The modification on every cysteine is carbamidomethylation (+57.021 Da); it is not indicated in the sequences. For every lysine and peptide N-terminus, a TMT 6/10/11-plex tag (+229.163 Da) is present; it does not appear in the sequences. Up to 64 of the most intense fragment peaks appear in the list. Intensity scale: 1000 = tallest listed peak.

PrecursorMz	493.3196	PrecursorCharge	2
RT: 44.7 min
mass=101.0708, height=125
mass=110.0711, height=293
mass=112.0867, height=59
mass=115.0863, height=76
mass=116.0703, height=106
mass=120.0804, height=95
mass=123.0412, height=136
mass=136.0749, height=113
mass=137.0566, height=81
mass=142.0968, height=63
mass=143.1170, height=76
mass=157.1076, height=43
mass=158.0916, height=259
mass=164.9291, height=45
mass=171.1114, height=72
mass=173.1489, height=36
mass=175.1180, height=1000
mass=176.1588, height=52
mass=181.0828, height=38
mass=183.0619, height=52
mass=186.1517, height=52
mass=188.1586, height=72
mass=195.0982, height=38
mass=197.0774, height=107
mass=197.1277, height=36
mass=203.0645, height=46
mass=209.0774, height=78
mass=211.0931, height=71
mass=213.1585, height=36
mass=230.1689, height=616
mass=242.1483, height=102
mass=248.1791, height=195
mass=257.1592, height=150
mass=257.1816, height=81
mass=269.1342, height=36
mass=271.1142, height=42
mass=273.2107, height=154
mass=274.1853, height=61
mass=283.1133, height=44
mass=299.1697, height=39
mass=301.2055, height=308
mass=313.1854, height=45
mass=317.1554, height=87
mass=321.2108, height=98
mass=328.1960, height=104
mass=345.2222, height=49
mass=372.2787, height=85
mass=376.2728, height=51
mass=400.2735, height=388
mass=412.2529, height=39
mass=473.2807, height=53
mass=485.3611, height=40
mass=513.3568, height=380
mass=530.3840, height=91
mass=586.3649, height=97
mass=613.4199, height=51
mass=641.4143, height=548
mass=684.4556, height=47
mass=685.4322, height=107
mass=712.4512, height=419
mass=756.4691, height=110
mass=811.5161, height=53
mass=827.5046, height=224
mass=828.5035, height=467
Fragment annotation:
| m/z | ion |
|---|---|
| 101.07 | imm Q |
| 112.09 | imm R-NH3 |
| 143.12 | internal-AV-CO |
| 157.11 | y1-H2O |
| 158.09 | y1-NH3 |
| 171.11 | internal-AV |
| 175.12 | y1 |
| 213.16 | internal-VL |
| 230.17 | cleaved tag |
| 242.15 | internal-LQ |
| 257.16 | y2-NH3 |
| 273.21 | a1 |
| 274.19 | y2 |
| 299.17 | internal-QAV |
| 301.21 | b1 |
| 313.19 | internal-LQA |
| 328.20 | y3-NH3 |
| 345.22 | y3 |
| 372.28 | a2 |
| 400.27 | b2 |
| 412.25 | internal-VLQA |
| 473.28 | y4 |
| 485.36 | a3 |
| 513.36 | b3 |
| 586.36 | y5 |
| 613.42 | a4 |
| 641.41 | b4 |
| 684.46 | a5 |
| 685.43 | y6 |
| 712.45 | b5 |
| 811.52 | b6 |
First choice: AVLQAVR
Match probability: 0.99
Modified residues: only the fixed ones
Molecular formula: C41[13C]4H81N12[15N]O11
Calculated monoisotopic mass: 984.6283 Da
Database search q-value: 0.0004
Neutral mass: 984.625 Da

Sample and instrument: Source organism: Mus musculus. Experimental condition: material: CD4+ T cell blasts; extract: streptavidin affinity purification; mixed: p110δ-AviTag vs control pull-down, unstimulated vs TCR-stimulated. Digestion was done with trypsin. Instrument: Q Exactive Plus (fragmentation by HCD).